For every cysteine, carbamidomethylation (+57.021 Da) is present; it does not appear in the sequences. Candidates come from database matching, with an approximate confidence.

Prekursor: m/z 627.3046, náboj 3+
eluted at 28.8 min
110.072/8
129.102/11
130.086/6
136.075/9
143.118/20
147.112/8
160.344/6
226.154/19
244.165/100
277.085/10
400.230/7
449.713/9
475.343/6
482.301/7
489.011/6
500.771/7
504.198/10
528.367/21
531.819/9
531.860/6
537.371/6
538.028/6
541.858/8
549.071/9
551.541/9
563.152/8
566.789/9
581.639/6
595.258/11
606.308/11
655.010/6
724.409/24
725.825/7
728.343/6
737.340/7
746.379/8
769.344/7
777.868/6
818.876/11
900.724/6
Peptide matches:
#1 M(+15.99)ELHGKPM(+15.99)EVEHSVPK (prob. 0.90)
Modifications: oxidation on M1 and oxidation on M8
Theoretical neutral mass: 1878.8968 Da
Explained intensity: 41%
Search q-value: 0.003
Protein's organism: Mus musculus
Residues the ladder does not order: M1-E2, L3-H12
Assigned peaks:
147.112  y1
244.165  y2
277.085  b2
725.825  b12++
769.344  b13++
818.876  b14++
129.102  y1-H2O
130.086  y1-NH3
226.154  y2-H2O
110.072  H immonium

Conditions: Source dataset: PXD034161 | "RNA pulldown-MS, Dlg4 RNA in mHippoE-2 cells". Material from Mus musculus was analysed. Recorded for this sample: strain: mHippoE-2; material: hippocampal cell line lysate; extract: RNA pulldown, streptavidin-agarose, biotin elution. The proteins underwent trypsin digestion. These spectra were measured on Q Exactive HF.